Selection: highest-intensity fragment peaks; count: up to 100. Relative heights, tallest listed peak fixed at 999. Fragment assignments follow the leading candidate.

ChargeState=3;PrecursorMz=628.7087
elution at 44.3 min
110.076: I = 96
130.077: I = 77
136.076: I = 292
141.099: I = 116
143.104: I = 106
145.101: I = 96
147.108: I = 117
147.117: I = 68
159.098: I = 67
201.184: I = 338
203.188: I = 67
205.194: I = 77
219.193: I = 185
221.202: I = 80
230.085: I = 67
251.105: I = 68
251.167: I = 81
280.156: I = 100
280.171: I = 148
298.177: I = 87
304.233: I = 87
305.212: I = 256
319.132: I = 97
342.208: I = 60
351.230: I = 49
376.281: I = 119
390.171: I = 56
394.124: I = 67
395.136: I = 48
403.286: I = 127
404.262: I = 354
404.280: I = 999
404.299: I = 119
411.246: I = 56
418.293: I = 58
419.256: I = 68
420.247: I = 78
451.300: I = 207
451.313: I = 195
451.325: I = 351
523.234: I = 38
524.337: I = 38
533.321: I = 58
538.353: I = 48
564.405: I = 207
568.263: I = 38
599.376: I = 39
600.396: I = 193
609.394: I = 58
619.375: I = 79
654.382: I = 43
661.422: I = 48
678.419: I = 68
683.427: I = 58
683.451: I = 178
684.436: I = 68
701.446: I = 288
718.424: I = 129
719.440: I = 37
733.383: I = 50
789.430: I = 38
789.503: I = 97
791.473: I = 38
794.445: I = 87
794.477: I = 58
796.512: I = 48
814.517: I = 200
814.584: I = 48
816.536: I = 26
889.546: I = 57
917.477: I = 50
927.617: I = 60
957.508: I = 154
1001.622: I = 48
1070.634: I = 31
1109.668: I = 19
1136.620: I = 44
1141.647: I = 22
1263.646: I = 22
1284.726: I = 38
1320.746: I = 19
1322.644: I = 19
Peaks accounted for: 451.313 [y1]; 564.405 [y2]; 794.445 [y4]; 957.508 [y5]; 1284.726 [y8]; 404.280 [b1]; 600.396 [b3]; 701.446 [b4]; 814.517 [b5]; 927.617 [b6]; 1320.746 [b9]; 661.422 [y3-H2O]; 683.451 [b4-H2O]; 796.512 [b5-H2O]; 376.281 [a1]; 394.124 [YDD internal]; 524.337 [PVTLI internal]; 136.076 [imm(Y)]; 305.212 [intact tag]
Call: [iTRAQ8plex]-VPVTLIYDDIK[iTRAQ8plex], 99%
Modifications: an iTRAQ 8-plex tag on the N-terminus and an iTRAQ 8-plex tag on K11
Formula: C74[13C]14H146N18[15N]2O24
Theoretical neutral mass: 1883.1229 Da
Precursor mass error: -9.9 ppm
Matched intensity: 40%
Measured neutral mass: 1883.104 Da
Order not shown by the fragments: P2-V3

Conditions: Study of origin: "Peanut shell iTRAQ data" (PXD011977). Sample species: Arachis hypogaea. Conditions of this sample: run type: fraction series; material: shell; extract: high-pH reversed-phase peptide fraction; itraq channels: mixed treatment conditions. Protease for the digest: trypsin. These spectra were measured on TripleTOF 5600.